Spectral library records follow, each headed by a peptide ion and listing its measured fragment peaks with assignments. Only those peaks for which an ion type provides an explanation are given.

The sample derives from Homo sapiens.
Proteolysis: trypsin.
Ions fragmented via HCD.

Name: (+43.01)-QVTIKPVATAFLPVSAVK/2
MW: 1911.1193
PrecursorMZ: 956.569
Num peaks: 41
147.113 4 y1
169.134 2 int. PV-CO
172.072 14 b1
197.129 2 int. PV
201.124 1 int. VT
242.187 5 int. IK
246.181 2 y2
268.166 2 int. PVA
271.140 13 b2
284.162 2 int. PVS
317.219 1 y3
344.193 2 a3
354.177 51 b3-H2O
372.188 22 b3
404.253 5 y4
454.269 2 int. PVSAV
467.261 30 b4-H2O
485.273 4 b4
517.806 2 b10-H2O++
518.300 1 b10-NH3++
526.814 2 b10++
587.318 2 int. PVATAF
600.372 28 y6
713.460 5 y7
714.439 13 y14++
821.506 4 y16++
860.521 4 y8
871.035 1 y17++
871.543 2 y17++ M+1
931.564 2 y9
948.056 6 parent-NH3++
1032.613 8 y10
1103.652 8 y11
1202.719 2 y12
1281.764 2 y13-H2O
1282.731 1 y13-NH3
1299.769 100 y13
1312.766 6 b12
1427.866 25 y14
1540.942 2 y15
1642.008 4 y16
Probability: 99%

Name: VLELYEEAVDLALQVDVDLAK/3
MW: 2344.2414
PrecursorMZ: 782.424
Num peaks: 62
129.102 50 y1-H2O
130.086 15 y1-NH3
136.075 76 imm(Y)
143.117 10 int. AV-CO
147.112 33 y1
157.133 22 int. LA-CO
171.112 11 int. AV
185.128 20 int. LA
185.164 87 a2
187.107 11 int. VD-CO
200.139 13 y2-H2O
201.123 33 y2-NH3
213.159 85 b2
215.102 27 int. VD
215.138 13 int. LE-CO
218.149 33 y2
225.123 11 int. LE-H2O
228.133 11 int. QV
229.117 32 int. DL
242.149 36 int. LQ
243.133 29 int. LE
249.159 14 int. LY-CO
259.091 12 int. EE
277.153 11 int. LY
286.139 18 int. AVD
293.113 23 int. YE
300.155 36 int. EAV
313.186 15 int. ALQ
328.186 16 int. VDL
330.129 48 int. EEA
331.233 34 y3
342.201 68 b3
343.161 15 int. QVD
356.217 18 int. LEL
399.222 15 int. AVDL
406.196 18 int. ELY
413.237 11 int. DLAL
415.181 12 int. EAVD
422.154 22 int. YEE
429.196 32 int. EEAV
435.239 23 y8-H2O++
443.211 27 int. DVDL
446.259 54 y4
455.285 28 b4
493.192 15 int. YEEA
535.237 15 int. ELYE
545.328 47 y5
618.347 25 b5
660.355 83 y6
747.390 23 b6
759.422 100 y7
869.469 22 y8-H2O
870.454 54 y8-NH3
876.432 34 b7
887.480 78 y8
947.469 57 b8
1000.565 62 y9
1046.537 24 b9
1071.602 38 y10
1161.562 31 b10
1184.686 10 y11
1299.706 19 y12
Probability: 99%